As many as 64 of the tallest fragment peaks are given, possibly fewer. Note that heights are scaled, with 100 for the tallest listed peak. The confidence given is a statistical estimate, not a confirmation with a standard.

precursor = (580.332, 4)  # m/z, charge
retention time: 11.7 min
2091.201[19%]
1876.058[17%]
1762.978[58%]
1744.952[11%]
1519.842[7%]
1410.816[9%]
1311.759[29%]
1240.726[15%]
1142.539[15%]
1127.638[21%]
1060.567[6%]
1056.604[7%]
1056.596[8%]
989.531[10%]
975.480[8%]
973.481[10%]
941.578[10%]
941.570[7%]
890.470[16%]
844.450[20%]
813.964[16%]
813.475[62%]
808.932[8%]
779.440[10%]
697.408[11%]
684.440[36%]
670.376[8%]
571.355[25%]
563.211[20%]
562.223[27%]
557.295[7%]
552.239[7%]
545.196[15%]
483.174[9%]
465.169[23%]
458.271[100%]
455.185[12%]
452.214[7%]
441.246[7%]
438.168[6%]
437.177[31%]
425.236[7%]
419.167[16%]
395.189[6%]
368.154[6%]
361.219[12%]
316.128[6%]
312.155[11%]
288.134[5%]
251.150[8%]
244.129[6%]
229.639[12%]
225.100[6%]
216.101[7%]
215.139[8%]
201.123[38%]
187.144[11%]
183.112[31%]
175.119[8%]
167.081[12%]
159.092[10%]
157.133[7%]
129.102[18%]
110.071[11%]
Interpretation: EVTLIHSQVALADKELLPSVR [99%]
Modified residues: none | Elemental formula: C103H176N28O32 | Intensity explained: 58% | Cleavages seen: 14 of 20 | Observed mass: 2317.299 Da | Order not shown by the fragments: E1-V2, T3-L4, H6-V9, S19-V20
Labelled peaks: 110.071 -> immonium H, 175.119 -> y1, 187.144 -> internal-TL-CO, 201.123 -> a2, 215.139 -> internal-TL, 225.100 -> internal-HS, 229.639 -> y4^2+, 244.129 -> internal-DK, 251.150 -> internal-IH, 312.155 -> b3-H2O, 361.219 -> y3, 425.236 -> b4-H2O, 441.246 -> y4-NH3, 458.271 -> y4, 571.355 -> y5, 684.440 -> y6, 697.408 -> y19^3+, 808.932 -> b15-H2O^2+, 813.475 -> y7, 890.470 -> b8-H2O, 941.578 -> y8, 989.531 -> b9-H2O, 1056.604 -> y9, 1060.567 -> b10-H2O, 1127.638 -> y10, 1240.726 -> y11, 1311.759 -> y12, 1744.952 -> y16-H2O, 1762.978 -> y16, 1876.058 -> y17

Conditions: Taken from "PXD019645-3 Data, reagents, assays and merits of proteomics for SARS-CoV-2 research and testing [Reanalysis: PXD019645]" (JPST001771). Conditions of this sample: material: cells. Proteolysis: trypsin. The mass spectrometer used for acquisition was Orbitrap Fusion Lumos.